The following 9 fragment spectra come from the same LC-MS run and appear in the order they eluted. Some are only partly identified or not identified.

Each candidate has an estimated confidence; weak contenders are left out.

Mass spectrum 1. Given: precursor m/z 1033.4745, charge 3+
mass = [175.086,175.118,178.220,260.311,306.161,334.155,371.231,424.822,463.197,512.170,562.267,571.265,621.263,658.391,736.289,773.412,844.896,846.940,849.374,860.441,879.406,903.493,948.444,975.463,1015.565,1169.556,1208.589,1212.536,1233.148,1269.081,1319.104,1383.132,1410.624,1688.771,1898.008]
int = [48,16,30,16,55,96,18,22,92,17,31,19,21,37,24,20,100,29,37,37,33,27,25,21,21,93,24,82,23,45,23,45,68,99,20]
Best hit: FWEVISDEHGID(-h2o)PTGTYHGDSDLQLER, 0.15 / FWEVISD(-h2o)EHGIDPTGTYHGDSDLQLER, 0.15
Explained peaks, taking the likeliest candidate: 844.896 (y15^2) | 1688.771 (y15) | 334.155 (b2) | 1169.556 (y10) | 463.197 (b3) | 1212.536 (y22^2) | 1410.624 (b12) | 306.161 (a2) | 1383.132 (y25^2) | 1269.081 (y23^2) | 860.441 (y7) | 658.391 (y5) | 879.406 (y24^3) | 562.267 (b4) | 975.463 (y8) | 773.412 (y6) | 175.118 (y1)

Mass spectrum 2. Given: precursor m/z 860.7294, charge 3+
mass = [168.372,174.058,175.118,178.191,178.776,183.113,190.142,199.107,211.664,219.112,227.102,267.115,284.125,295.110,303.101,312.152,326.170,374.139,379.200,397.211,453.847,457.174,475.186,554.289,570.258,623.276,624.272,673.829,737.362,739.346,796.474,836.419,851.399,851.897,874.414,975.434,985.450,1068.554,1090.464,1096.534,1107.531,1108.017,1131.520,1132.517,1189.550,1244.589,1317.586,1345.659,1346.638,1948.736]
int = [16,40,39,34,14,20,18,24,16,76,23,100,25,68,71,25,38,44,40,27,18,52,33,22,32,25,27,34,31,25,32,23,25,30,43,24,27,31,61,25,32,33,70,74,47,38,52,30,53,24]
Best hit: YMAPEVLDETIQVDC(cam)FDSYKR at M+1, 0.90
Explained peaks: 267.115 (a2) | 1132.517 (b10-H2O iso1) | 1131.520 (b10-H2O) | 295.110 (b2) | 1090.464 (y8) | 1317.586 (y10) | 1189.550 (y9) | 379.200 (int. SYK) | 175.118 (y1) | 1244.589 (b11-H2O) | 326.170 (int. PEV) | 1107.531 (y18^2) | 397.211 (int. APEV) | 975.434 (y7)

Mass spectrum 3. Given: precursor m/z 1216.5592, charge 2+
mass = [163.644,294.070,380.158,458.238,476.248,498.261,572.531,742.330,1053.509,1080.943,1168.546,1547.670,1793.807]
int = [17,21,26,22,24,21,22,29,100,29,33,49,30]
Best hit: FIQSYFVTDYDPTIEDSYTK, 0.45 / FLQSYFVTDYDPTIEDSYTK, 0.45
Explained peaks, taking the likeliest candidate: 1053.509 (y9) | 1547.670 (y13) | 1168.546 (y10) | 1793.807 (y15) | 742.330 (y6) | 476.248 (b4) | 458.238 (b4-H2O) | 498.261 (y4)

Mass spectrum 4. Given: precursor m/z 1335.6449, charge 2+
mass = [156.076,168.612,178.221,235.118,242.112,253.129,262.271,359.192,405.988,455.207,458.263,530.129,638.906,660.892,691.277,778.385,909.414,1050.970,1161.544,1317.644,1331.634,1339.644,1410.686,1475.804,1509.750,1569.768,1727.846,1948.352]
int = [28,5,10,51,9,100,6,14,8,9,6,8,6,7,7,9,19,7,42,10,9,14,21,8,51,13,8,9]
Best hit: TTGVVLDSGDGVTHAVPIYEGFAMPH, 0.90
Explained peaks: 253.129 (y2) | 1509.750 (b16) | 235.118 (y2-H2O) | 1161.544 (y10) | 156.076 (y1) | 1410.686 (b15) | 1339.644 (b14) | 359.192 (b4) | 1569.768 (y14) | 455.207 (y4) | 1331.634 (y12) | 242.112 (b3-H2O) | 458.263 (b5)

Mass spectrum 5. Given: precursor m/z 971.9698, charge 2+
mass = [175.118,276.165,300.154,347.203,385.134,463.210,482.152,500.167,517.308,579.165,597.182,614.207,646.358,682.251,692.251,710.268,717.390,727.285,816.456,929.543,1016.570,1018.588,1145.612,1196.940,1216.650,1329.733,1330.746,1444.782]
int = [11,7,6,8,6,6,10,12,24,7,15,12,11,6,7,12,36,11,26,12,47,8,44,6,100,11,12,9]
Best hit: DTN(-nh3)GENIAESLVAEGLATR, 0.65
Explained peaks: 1216.650 (y12) | 1016.570 (y10) | 1145.612 (y11) | 717.390 (y7) | 816.456 (y8) | 517.308 (y5) | 597.182 (b6-NH3) | 710.268 (b7-NH3) | 1330.746 (y13 iso1) | 929.543 (y9) | 614.207 (b6) | 1329.733 (y13) | 175.118 (y1) | 727.285 (b7) | 482.152 (b5-H2O) | 347.203 (y3) | 276.165 (y2) | 300.154 (int. VAE) | 385.134 (int. TN(-nh3)GE)

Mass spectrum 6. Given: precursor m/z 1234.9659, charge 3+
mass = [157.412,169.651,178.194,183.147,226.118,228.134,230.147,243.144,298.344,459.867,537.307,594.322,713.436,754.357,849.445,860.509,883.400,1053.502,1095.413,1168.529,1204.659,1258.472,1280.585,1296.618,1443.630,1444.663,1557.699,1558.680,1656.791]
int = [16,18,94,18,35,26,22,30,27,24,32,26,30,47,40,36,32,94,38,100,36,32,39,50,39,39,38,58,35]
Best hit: LNKPFLFDTKPLIVQYEVNFQN(deam)GIEC(cam)GGAYVK, 0.90
Explained peaks: 1168.529 (y11) | 1053.502 (y10) | 754.357 (y7) | 1443.630 (y13) | 1557.699 (y14) | 1204.659 (b10) | 860.509 (b7) | 1656.791 (y15) | 537.307 (y5) | 883.400 (y8) | 713.436 (b6) | 243.144 (int. NK) | 228.134 (b2) | 594.322 (y6)

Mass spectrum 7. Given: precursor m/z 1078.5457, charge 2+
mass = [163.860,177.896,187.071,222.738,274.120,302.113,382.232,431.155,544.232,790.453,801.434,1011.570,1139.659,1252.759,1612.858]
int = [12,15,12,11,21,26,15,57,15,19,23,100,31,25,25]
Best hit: DWELMNDIKPIWQRPSK, 0.90
Explained peaks: 1011.570 (y8) | 431.155 (b3) | 1139.659 (y9) | 302.113 (b2) | 1612.858 (y13) | 1252.759 (y10) | 801.434 (y6) | 274.120 (a2)

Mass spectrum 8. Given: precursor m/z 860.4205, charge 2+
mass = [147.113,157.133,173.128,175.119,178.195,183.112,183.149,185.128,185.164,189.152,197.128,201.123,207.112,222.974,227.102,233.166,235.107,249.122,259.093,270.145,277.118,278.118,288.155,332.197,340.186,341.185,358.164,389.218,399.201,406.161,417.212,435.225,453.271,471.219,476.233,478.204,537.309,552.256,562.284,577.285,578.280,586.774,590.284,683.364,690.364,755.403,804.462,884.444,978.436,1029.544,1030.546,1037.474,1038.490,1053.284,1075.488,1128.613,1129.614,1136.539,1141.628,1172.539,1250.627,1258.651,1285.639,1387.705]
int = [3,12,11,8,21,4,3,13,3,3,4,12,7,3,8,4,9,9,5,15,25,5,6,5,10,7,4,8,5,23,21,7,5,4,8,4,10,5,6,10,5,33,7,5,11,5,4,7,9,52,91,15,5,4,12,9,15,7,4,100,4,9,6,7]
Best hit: SISFIPPD(-h2o)GEFELMR, 0.65 / SISFIPPDGEFE(-h2o)LMR, 0.10 / SISFIPPDGE(-h2o)FELMR, 0.10
Explained peaks, taking the likeliest candidate: 586.774 (y10^2) | 406.161 (int. EFE) | 417.212 (b4-H2O) | 270.145 (b3-H2O) | 1075.488 (y9) | 201.123 (b2) | 173.128 (a2) | 978.436 (y8) | 175.119 (y1) | 435.225 (b4) | 288.155 (b3) | 183.112 (b2-H2O)

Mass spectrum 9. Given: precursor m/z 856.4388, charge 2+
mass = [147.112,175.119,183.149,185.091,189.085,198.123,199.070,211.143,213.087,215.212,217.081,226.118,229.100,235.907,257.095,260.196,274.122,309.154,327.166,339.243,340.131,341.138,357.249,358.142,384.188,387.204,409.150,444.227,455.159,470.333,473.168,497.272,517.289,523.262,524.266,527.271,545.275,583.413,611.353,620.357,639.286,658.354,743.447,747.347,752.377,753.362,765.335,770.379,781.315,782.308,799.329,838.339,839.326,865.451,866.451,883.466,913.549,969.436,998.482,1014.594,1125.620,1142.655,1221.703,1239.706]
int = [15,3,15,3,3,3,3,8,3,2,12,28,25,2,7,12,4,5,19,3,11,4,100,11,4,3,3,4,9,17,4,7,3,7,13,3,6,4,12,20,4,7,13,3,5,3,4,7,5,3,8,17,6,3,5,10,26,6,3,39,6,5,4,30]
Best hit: C(pyrocam)ITDPQTGLC(cam)LLPLK, 0.75
Explained peaks: 357.249 (y3) | 1014.594 (y9) | 1239.706 (y11) | 226.118 (int. PQ) | 913.549 (y8) | 229.100 (a2) | 620.357 (y11^2) | 327.166 (int. PQT) | 838.339 (b8-H2O) | 470.333 (y4) | 183.149 (int. LP-CO) | 147.112 (y1) | 743.447 (y6) | 217.081 (int. TD) | 611.353 (y11-H2O^2) | 260.196 (y2) | 340.131 (b3-H2O) | 358.142 (b3) | 455.159 (b4-H2O) | 211.143 (int. LP) | 799.329 (b7) | 257.095 (b2) | 497.272 (int. PQTGL) | 969.436 (b9) | 839.326 (b8-NH3) | 1125.620 (y10-NH3) | 309.154 (int. PQT-H2O) | 1142.655 (y10) | 781.315 (b7-H2O) | 583.413 (y5) | 1221.703 (y11-H2O) | 473.168 (b4) | 444.227 (int. GLC(cam)L) | 384.188 (int. PQTG) | 274.122 (int. LC(cam)) | 199.070 (int. TD-H2O) | 387.204 (int. LC(cam)L) | 185.091 (int. DP-CO) | 782.308 (b7-NH3) | 198.123 (int. PQ-CO) | 213.087 (int. DP) | 189.085 (int. TD-CO)

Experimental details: The specimen is from Homo sapiens. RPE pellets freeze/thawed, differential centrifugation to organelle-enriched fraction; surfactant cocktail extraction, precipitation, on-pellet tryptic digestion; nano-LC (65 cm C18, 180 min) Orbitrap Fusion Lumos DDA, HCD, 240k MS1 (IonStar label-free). Sample details: material: retinal pigment epithelium, organelle-enriched fraction; clinical group: early AMD (Minnesota Grading System stage 2). The proteins were cleaved with trypsin. Measured on Orbitrap Fusion Lumos.